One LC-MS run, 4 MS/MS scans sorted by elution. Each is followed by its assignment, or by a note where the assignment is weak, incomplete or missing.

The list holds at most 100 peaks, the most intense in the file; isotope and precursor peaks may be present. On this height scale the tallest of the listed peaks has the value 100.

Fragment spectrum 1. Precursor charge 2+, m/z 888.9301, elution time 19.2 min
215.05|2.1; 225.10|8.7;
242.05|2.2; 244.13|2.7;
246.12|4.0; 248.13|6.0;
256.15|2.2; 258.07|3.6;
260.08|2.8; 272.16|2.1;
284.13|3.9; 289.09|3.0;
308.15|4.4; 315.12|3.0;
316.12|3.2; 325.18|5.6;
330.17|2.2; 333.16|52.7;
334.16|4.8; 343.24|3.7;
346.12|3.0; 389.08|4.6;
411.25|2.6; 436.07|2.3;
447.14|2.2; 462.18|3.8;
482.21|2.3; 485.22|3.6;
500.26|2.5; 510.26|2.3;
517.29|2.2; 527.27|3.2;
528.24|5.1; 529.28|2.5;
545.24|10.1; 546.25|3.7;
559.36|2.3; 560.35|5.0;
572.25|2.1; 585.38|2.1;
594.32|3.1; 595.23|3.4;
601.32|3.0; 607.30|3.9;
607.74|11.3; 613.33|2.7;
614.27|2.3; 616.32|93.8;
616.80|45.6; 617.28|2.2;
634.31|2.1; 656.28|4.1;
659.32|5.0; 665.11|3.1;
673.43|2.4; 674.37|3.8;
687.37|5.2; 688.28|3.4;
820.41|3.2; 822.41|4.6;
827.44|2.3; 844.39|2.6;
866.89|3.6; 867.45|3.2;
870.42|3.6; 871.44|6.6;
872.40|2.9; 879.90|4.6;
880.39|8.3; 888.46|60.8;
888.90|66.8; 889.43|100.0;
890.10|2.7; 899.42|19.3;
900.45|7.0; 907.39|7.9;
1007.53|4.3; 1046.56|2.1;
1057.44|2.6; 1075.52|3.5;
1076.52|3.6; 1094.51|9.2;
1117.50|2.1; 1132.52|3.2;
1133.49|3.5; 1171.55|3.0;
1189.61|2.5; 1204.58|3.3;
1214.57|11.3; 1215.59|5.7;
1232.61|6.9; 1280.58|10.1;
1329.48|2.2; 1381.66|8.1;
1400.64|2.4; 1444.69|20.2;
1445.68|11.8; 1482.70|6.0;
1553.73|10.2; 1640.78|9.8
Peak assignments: 215.05 y2-NH3, 284.13 b3-H2O, 315.12 y3-H2O, 316.12 y3-NH3, 333.16 y3, 527.27 y5-H2O, 545.24 y5, 546.25 b5, 616.32 y11²⁺, 656.28 y6-NH3, 673.43 y6, 820.41 y7, 870.42 b8, 907.39 y8, 1046.56 y9-NH3, 1076.52 a10, 1117.50 y10-NH3, 1204.58 a11, 1214.57 b11-H2O or y11-NH3, 1232.61 b11, 1444.69 b13, 1445.68 b13 M+1
Top hit: VTTEDPARSFQPDTGR (90%)
Source protein: Pyruvate carboxylase, mitochondrial (PC, P11498)
Species: Homo sapiens
Residues whose order the peaks leave open: V1-D5, P6-R8, P12-D13, T14-R16

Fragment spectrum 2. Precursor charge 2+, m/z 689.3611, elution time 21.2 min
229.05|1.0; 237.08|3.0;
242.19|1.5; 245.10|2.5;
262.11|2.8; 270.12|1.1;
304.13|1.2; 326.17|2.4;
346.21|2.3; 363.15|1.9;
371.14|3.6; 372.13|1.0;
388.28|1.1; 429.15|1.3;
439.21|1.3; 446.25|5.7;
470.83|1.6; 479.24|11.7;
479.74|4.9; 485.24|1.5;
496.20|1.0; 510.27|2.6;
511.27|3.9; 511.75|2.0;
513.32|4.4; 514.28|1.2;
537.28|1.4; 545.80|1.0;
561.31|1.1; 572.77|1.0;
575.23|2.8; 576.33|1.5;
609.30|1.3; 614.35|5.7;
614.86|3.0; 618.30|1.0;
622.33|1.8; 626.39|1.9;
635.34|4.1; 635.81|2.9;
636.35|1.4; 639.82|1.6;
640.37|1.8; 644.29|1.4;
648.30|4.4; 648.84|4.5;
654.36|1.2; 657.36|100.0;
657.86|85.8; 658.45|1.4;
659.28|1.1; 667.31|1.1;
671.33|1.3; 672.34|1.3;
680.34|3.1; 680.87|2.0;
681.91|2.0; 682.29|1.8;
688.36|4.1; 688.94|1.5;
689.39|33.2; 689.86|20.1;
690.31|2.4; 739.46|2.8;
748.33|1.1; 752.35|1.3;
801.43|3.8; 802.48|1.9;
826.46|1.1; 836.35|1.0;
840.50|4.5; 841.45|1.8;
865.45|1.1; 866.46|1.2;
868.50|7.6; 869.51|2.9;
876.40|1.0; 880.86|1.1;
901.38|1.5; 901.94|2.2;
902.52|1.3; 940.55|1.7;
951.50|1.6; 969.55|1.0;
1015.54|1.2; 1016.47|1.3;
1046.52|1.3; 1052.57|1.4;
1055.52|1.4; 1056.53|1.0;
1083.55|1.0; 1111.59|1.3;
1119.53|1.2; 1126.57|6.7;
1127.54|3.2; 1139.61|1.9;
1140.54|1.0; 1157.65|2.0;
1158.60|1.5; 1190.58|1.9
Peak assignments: 245.10 y2-NH3, 262.11 y2, 346.21 y3-NH3, 510.27 y4, 511.27 y8²⁺, 513.32 b5, 514.28 b5 M+1, 680.34 parent-H2O²⁺, 739.46 b7, 840.50 a8, 868.50 b8, 869.51 b8 M+1
Top hit: AVADRLLEM(ox)TSR (90%)
Source protein: Ribosomal RNA processing protein 1 homolog B (RRP1B, Q14684)
Species: Homo sapiens
Residues whose order the peaks leave open: A1-D4, M9-T10, S11-R12

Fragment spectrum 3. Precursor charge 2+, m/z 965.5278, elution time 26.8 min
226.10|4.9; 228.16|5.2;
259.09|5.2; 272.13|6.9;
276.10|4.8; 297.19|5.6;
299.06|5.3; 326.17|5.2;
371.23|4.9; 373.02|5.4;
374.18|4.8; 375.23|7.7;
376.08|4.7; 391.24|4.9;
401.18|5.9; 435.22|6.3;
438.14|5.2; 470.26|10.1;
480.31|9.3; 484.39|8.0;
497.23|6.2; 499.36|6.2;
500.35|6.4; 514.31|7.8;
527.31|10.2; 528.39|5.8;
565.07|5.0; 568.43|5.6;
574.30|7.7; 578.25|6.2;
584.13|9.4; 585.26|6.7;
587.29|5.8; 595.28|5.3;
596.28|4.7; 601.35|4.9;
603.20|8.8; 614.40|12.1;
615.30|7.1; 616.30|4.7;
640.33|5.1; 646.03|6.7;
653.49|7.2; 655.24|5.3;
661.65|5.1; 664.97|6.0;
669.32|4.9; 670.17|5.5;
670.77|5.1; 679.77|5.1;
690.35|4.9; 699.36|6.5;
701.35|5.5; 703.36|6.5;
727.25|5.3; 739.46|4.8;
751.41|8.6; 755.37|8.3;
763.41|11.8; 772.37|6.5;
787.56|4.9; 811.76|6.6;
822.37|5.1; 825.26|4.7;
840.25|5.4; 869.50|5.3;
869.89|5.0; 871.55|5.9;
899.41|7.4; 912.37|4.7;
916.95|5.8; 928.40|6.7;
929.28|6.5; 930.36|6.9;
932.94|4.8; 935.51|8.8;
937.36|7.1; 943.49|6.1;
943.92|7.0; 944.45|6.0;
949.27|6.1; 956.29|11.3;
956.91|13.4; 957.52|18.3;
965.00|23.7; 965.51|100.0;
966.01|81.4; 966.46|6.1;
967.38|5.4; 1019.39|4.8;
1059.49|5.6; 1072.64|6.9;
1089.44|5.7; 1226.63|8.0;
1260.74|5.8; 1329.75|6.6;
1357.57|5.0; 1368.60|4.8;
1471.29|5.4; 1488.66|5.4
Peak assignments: no ion series assigned
Top hit: none found

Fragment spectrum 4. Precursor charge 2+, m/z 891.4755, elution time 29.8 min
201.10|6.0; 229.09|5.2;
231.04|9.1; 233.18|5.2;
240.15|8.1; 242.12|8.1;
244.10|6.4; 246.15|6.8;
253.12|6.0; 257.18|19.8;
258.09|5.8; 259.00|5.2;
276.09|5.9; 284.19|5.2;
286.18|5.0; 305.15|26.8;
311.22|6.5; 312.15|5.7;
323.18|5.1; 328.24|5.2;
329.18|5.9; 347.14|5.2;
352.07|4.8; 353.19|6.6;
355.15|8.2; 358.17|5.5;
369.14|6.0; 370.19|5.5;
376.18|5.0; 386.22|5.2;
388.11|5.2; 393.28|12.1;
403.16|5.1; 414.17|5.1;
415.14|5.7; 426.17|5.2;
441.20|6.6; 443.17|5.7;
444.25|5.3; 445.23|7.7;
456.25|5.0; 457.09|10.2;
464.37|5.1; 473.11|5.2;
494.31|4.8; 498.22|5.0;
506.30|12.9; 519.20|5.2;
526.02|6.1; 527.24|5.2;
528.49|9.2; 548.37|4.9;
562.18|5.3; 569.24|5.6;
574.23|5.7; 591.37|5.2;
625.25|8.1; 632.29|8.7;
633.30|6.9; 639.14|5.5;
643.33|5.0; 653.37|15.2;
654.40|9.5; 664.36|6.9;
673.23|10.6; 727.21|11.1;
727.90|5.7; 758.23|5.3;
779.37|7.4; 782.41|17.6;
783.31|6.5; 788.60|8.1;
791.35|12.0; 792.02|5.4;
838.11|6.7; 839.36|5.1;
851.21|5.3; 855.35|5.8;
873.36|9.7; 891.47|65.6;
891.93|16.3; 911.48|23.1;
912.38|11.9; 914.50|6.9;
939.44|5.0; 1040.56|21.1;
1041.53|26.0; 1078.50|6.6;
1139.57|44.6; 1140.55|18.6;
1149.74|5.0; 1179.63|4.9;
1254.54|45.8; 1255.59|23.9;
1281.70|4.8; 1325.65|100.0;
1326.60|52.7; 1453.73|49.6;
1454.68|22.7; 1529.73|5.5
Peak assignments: 201.10 b2, 305.15 y2-NH3, 311.22 b3-H2O, 329.18 b3, 376.18 y3-NH3, 393.28 y3, 456.25 y7²⁺, 506.30 y4, 528.49 b5, 625.25 b6-H2O, 643.33 b6, 653.37 y5, 782.41 y6, 783.31 y6 M+1, 791.35 y13²⁺, 911.48 y7, 912.38 y7 M+1, 1040.56 y8, 1139.57 y9, 1140.55 y9 M+1, 1254.54 y10, 1255.59 y10 M+1, 1325.65 y11, 1326.60 y11 M+1, 1453.73 y12, 1454.68 y12 M+1
Top hit: SLKKADVEEEFLAFR (99%)
Source protein: Proliferation marker protein Ki-67 (MKI67, P46013)
Species: Homo sapiens
Residues whose order the peaks leave open: S1-L2, A13-R15

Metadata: Sampled organism(s): Homo sapiens. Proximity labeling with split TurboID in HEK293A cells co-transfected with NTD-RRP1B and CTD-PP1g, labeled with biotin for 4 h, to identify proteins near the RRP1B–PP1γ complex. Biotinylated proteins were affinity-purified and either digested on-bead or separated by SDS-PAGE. Streptavidin-agarose affinity purification of biotinylated proteins from one 15 cm dish; on-bead tryptic digestion; LC-MS/MS on LTQ Orbitrap with 45 or 60 min gradients; MaxQuant analysis. Enzymatic digestion was performed using trypsin. Acquisition: HCD on LTQ Orbitrap. MS2 resolution: low (0.5 m/z tolerance).